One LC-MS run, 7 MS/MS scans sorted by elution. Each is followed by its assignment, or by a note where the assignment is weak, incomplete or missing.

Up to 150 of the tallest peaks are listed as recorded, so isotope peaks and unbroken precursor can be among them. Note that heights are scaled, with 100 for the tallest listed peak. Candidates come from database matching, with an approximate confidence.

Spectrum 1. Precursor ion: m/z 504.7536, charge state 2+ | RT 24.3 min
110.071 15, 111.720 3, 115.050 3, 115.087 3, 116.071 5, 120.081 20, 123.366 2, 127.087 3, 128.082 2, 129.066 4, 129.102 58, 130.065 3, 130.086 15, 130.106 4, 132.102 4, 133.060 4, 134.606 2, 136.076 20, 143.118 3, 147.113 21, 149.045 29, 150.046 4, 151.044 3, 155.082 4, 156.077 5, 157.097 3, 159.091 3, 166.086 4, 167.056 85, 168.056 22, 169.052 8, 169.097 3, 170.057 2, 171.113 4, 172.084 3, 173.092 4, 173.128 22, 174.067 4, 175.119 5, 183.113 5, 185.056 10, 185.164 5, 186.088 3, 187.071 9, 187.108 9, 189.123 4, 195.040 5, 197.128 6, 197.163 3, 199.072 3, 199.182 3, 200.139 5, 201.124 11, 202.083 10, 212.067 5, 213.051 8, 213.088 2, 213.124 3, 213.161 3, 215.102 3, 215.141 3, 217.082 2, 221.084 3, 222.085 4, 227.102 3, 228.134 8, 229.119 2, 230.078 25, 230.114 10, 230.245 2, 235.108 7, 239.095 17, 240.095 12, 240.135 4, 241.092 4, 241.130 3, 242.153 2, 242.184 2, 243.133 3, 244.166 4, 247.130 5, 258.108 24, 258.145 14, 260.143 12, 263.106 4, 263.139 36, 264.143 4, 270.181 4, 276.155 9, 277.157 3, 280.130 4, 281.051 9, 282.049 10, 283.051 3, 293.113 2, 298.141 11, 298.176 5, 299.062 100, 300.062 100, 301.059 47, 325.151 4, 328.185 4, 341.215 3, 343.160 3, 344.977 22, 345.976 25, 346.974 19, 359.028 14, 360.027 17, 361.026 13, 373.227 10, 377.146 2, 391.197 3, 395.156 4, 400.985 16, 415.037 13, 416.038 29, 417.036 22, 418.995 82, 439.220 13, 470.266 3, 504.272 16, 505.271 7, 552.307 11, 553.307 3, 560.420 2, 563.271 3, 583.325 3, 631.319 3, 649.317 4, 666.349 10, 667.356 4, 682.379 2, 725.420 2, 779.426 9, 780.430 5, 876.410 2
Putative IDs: {"DNLNLYEK": 0.90}
Monoisotopic mass: 1007.4924 Da
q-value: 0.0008
Species: Verticillium dahliae
Precursor neutral mass: 1007.493 Da
Assigned peaks: y1 = 147.113 | y2 = 276.155 | y3 = 439.220 | y4 = 552.307 | y5 = 666.349 | y6 = 779.426 | b2 = 230.078 | b3 = 343.160 | y1-H2O = 129.102 | y1-NH3 = 130.086 | y2-H2O = 258.145 | y5-NH3 = 649.317 | b2-H2O = 212.067 | b2-NH3 = 213.051 | b3-H2O = 325.151 | a2 = 202.083 | imm. Y = 136.076 | y1-H2O iso1 = 130.106 | y2 iso1 = 277.157 | y4 iso1 = 553.307 | y5 iso1 = 667.356 | y6 iso1 = 780.430

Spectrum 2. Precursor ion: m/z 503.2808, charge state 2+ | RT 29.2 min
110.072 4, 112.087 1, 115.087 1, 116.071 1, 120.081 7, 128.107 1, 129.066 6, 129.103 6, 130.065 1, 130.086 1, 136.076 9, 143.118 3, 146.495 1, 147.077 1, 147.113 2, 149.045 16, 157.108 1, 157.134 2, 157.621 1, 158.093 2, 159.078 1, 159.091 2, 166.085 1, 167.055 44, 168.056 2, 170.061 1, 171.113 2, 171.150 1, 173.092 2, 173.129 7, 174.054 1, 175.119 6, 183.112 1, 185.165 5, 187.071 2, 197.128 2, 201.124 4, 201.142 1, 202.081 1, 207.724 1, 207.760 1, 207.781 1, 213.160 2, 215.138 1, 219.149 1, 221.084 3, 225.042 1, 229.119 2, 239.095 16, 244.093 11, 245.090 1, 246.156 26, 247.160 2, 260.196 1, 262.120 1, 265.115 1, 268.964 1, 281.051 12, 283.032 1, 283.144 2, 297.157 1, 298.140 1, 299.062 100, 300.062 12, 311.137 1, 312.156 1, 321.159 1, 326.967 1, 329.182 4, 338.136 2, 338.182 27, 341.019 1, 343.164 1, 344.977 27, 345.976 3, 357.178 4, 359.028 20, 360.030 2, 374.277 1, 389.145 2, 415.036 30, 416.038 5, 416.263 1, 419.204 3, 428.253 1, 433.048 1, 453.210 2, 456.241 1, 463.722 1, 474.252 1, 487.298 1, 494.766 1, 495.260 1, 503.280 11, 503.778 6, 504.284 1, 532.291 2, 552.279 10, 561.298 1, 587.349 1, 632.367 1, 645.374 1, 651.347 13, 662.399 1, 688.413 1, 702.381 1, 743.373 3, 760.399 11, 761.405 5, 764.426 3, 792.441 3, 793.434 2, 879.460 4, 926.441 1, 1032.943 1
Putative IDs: {"RFDLIDAR": 0.90}
Monoisotopic mass: 1004.5403 Da
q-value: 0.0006
Precursor neutral mass: 1004.547 Da
Assigned peaks: y1 = 175.119 | y2 = 246.156 | y5 = 587.349 | y6 = 702.381 | b3 = 419.204 | b4 = 532.291 | b5 = 645.374 | b6 = 760.399 | y1-H2O = 157.108 | y1-NH3 = 158.093 | b6-NH3 = 743.373 | precursor-NH3 2+ = 494.766 | precursor 2+ = 503.280 | imm. R-NH3 = 112.087 | imm. F = 120.081 | y2 iso1 = 247.160 | precursor 2+ iso1 = 503.778 | precursor 2+ iso2 = 504.284 | b6 iso1 = 761.405
Probable co-eluting peptide: GADLVVDYR (2+), giving b2 = 129.066 | b3 = 244.093 | y2 = 338.182 | b4 = 357.178 | y3 = 453.210 | y4 = 552.279 | y5 = 651.347 | y6 = 764.426 | y7 = 879.460

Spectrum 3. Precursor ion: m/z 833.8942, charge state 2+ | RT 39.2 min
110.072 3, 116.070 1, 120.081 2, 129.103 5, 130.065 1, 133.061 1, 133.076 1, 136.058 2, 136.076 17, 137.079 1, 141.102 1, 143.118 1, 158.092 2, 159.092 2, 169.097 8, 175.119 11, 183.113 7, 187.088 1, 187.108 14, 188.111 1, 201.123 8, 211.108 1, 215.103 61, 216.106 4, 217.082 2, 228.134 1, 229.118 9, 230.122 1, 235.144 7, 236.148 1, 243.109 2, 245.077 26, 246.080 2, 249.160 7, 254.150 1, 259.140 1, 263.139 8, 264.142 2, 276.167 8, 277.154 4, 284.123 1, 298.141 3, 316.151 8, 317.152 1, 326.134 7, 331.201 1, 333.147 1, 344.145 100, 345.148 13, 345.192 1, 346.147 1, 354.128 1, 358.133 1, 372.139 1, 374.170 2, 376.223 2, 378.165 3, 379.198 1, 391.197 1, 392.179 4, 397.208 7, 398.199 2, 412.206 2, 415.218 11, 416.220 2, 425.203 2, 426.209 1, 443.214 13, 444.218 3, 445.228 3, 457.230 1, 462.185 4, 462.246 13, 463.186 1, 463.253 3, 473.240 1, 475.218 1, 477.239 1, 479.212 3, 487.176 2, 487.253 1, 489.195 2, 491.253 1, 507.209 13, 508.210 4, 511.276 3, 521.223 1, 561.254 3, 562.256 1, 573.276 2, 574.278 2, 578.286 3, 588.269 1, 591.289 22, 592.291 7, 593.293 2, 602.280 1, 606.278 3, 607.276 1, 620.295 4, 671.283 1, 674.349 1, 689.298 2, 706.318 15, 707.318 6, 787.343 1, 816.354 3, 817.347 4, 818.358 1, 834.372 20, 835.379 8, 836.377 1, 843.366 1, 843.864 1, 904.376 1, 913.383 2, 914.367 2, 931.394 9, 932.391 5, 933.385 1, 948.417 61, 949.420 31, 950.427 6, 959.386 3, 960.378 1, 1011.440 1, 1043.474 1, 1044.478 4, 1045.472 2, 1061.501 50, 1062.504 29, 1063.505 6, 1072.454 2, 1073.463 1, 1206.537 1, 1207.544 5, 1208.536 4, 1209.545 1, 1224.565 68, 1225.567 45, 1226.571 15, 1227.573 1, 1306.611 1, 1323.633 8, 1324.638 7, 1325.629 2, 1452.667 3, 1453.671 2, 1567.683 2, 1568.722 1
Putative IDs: {"VDEVYLNQDEWTR": 0.99}
Monoisotopic mass: 1665.7635 Da
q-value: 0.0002
Precursor neutral mass: 1665.774 Da
Assigned peaks: y1 = 175.119 | y2 = 276.167 | y3 = 462.246 | y4 = 591.289 | y5 = 706.318 | y7 = 948.417 | y8 = 1061.501 | y9 = 1224.565 | y10 = 1323.633 | y11 = 1452.667 | b2 = 215.103 | b3 = 344.145 | b4 = 443.214 | b5 = 606.278 | y1-NH3 = 158.092 | y2-NH3 = 259.140 | y4-H2O = 573.276 | y6-NH3 = 817.347 | y7-NH3 = 931.394 | y8-NH3 = 1044.478 | y9-NH3 = 1207.544 | y10-NH3 = 1306.611 | b3-H2O = 326.134 | b4-H2O = 425.203 | b5-H2O = 588.269 | a2 = 187.108 | a3 = 316.151 | a4 = 415.218 | a5 = 578.286 | EV-CO internal = 201.123 | EV-H2O internal = 211.108 | DE-CO internal = 217.082 | LN internal = 228.134 | EV internal = 229.118 | VY-CO internal = 235.144 | NQ internal = 243.109 | DE internal = 245.077 | YL-CO internal = 249.160 | VY internal = 263.139 | YL internal = 277.154 | NQD internal = 358.133 | EVY-H2O internal = 374.170 | VYL internal = 376.223 | YLN internal = 391.197 | EVY internal = 392.179 | NQDE internal = 487.176 | DEVY internal = 507.209 | imm. Y = 136.076 | imm. W = 159.092 | imm. Y iso1 = 137.079 | a2 iso1 = 188.111 | b2 iso1 = 216.106 | EV internal iso1 = 230.122 | VY-CO internal iso1 = 236.148 | DE internal iso1 = 246.080 | VY internal iso1 = 264.142 | a3 iso1 = 317.152 | b3 iso1 = 345.148 | a4 iso1 = 416.220 | b4-H2O iso1 = 426.209 | b4 iso1 = 444.218 | y3 iso1 = 463.253 | DEVY internal iso1 = 508.210 | y4 iso1 = 592.291 | y4 iso2 = 593.293 | b5 iso1 = 607.276 | y5 iso1 = 707.318 | y7-NH3 iso1 = 932.391 | y7 iso1 = 949.420 | y7 iso2 = 950.427 | y8-NH3 iso1 = 1045.472 | y8 iso1 = 1062.504 | y8 iso2 = 1063.505 | y9 iso1 = 1225.567 | y9 iso2 = 1226.571 | y9 iso3 = 1227.573 | y10 iso1 = 1324.638 | y11 iso1 = 1453.671

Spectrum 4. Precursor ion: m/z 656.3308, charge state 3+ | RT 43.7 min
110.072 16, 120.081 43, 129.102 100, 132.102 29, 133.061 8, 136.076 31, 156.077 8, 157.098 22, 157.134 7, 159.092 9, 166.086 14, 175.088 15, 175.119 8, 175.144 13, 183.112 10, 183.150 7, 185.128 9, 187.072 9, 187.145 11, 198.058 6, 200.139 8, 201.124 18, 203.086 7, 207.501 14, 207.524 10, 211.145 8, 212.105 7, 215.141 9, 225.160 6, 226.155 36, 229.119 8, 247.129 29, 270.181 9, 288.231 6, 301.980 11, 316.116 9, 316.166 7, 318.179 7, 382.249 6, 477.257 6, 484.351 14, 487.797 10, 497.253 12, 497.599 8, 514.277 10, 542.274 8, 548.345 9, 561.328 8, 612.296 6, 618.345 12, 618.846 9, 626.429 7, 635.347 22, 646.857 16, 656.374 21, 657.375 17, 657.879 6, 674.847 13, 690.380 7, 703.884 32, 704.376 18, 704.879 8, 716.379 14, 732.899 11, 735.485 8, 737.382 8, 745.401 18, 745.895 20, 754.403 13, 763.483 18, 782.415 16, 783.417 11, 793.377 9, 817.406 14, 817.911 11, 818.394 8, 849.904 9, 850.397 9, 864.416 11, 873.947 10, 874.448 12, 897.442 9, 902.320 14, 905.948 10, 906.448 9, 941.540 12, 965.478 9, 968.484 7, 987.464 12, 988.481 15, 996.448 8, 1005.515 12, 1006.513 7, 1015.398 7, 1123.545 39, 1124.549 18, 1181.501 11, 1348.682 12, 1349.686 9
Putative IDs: {"GVLAM[+15.9949]MPKPEDFPYTVR": 0.55, "GVLAMM[+15.9949]PKPEDFPYTVR": 0.45}
Precursor neutral mass: 1965.971 Da
Assigned peaks, assuming the first: y1 = 175.119 | y5 = 635.347 | y5 2+ = 318.179 | y6 = 782.415 | y7 = 897.442 | y9 = 1123.545 | y11 = 1348.682 | y11 2+ = 674.847 | y15 2+ = 905.948 | b2 = 157.098 | b3 = 270.181 | y15-CH4SO 2+ = 873.947 | a2 = 129.102 | imm. F = 120.081 | imm. Y = 136.076 | y6 iso1 = 783.417 | y15-CH4SO 2+ iso1 = 874.448 | y15 2+ iso1 = 906.448 | y9 iso1 = 1124.549 | y11 iso1 = 1349.686

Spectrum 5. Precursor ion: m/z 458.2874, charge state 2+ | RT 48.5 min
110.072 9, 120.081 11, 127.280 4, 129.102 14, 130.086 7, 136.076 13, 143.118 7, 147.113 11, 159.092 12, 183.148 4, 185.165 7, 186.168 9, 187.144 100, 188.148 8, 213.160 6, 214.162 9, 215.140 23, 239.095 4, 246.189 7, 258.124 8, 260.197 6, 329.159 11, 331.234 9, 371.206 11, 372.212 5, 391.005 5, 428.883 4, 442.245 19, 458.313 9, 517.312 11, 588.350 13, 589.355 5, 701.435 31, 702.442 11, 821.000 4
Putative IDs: {"TLLAWAIK": 0.99}
Monoisotopic mass: 914.5589 Da
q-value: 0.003
Precursor neutral mass: 914.560 Da
Assigned peaks: y1 = 147.113 | y2 = 260.197 | y3 = 331.234 | y4 = 517.312 | y5 = 588.350 | y6 = 701.435 | b2 = 215.140 | y1-H2O = 129.102 | y1-NH3 = 130.086 | a2 = 187.144 | AW internal = 258.124 | AWA internal = 329.159 | LAW internal = 371.206 | LAWA internal = 442.245 | imm. W = 159.092 | a2 iso1 = 188.148 | LAW internal iso1 = 372.212 | y5 iso1 = 589.355 | y6 iso1 = 702.442

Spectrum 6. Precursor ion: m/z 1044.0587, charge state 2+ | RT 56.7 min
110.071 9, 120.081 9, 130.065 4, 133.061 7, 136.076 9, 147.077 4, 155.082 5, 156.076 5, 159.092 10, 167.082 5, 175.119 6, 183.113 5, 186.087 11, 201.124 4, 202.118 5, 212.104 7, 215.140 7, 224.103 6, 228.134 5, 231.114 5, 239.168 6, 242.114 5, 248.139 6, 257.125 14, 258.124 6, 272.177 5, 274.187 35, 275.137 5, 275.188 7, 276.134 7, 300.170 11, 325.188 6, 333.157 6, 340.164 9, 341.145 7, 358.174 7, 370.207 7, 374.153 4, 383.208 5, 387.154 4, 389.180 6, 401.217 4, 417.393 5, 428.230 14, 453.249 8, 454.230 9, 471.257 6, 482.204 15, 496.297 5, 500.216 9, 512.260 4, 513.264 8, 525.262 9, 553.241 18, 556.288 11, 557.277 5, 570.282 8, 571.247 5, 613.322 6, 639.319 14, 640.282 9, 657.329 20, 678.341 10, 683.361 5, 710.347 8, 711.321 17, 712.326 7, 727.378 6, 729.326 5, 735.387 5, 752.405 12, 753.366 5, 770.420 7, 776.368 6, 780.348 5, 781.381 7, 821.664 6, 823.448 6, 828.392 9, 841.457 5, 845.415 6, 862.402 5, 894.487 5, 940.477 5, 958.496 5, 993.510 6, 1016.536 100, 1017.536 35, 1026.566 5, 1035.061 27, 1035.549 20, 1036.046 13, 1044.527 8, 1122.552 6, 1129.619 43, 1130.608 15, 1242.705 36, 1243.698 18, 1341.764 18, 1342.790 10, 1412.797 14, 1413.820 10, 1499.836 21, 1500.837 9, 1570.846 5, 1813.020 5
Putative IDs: {"QFGPSASAVILPQLTSTDVR": 0.99}
Monoisotopic mass: 2086.1059 Da
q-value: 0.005
Precursor neutral mass: 2086.103 Da
Assigned peaks: y1 = 175.119 | y2 = 274.187 | y6 = 678.341 | y9 = 1016.536 | y10 = 1129.619 | y11 = 1242.705 | y12 = 1341.764 | y13 = 1412.797 | y14 = 1499.836 | b2 = 276.134 | b3 = 333.157 | b9 = 845.415 | b10 = 958.496 | b2-H2O = 258.124 | b5-NH3 = 500.216 | b6-NH3 = 571.247 | b8-NH3 = 729.326 | b9-NH3 = 828.392 | a2 = 248.139 | precursor-H2O 2+ = 1035.061 | precursor-NH3 2+ = 1035.549 | GP internal = 155.082 | LT internal = 215.140 | GPS-H2O internal = 224.103 | GPS internal = 242.114 | FGPS internal = 389.180 | PSASAV internal = 513.264 | imm. F = 120.081 | y2 iso1 = 275.188 | y9 iso1 = 1017.536 | precursor-NH3 2+ iso1 = 1036.046 | y11 iso1 = 1243.698 | y14 iso1 = 1500.837

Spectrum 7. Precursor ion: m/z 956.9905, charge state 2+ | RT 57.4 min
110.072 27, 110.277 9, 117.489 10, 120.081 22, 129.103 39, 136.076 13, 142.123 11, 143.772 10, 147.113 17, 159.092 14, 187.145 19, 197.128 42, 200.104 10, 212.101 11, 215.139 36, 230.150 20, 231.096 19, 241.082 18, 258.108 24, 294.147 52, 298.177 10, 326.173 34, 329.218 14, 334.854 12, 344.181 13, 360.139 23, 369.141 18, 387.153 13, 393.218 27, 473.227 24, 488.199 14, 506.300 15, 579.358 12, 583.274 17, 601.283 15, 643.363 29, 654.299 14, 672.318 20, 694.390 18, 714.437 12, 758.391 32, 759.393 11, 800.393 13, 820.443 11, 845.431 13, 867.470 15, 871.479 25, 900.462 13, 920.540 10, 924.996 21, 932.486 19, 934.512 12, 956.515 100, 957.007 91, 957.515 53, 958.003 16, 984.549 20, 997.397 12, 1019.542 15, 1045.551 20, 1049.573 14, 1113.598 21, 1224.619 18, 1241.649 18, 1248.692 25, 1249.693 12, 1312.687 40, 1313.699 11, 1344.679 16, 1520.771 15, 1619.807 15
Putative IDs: {"LTEEQAQELIDHLVM[+15.9949]K": 0.99}
Monoisotopic mass: 1911.9612 Da
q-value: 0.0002
Precursor neutral mass: 1911.966 Da
Assigned peaks: y1 = 147.113 | y2 = 294.147 | y3 = 393.218 | y4 = 506.300 | y5 = 643.363 | y6 = 758.391 | y7 = 871.479 | y8 = 984.549 | y9 = 1113.598 | y10 = 1241.649 | y11 = 1312.687 | y15 2+ = 900.462 | b2 = 215.139 | b3 = 344.181 | b4 = 473.227 | b5 = 601.283 | b6 = 672.318 | b7 = 800.393 | b13 = 1520.771 | b14 = 1619.807 | y1-H2O = 129.103 | y2-CH4SO = 230.150 | y3-CH4SO = 329.218 | y5-CH4SO = 579.358 | y6-CH4SO = 694.390 | y10-NH3 = 1224.619 | y11-CH4SO = 1248.692 | b2-H2O = 197.128 | b3-H2O = 326.173 | b5-H2O = 583.274 | b6-H2O = 654.299 | a2 = 187.145 | QA internal = 200.104 | TE internal = 231.096 | EQ internal = 258.108 | TEE internal = 360.139 | EEQ-H2O internal = 369.141 | EEQ internal = 387.153 | TEEQ internal = 488.199 | imm. H = 110.072 | y6 iso1 = 759.393 | y11-CH4SO iso1 = 1249.693 | y11 iso1 = 1313.699

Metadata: Digested with trypsin. Recorded with HCD fragmentation (instrument: Q Exactive).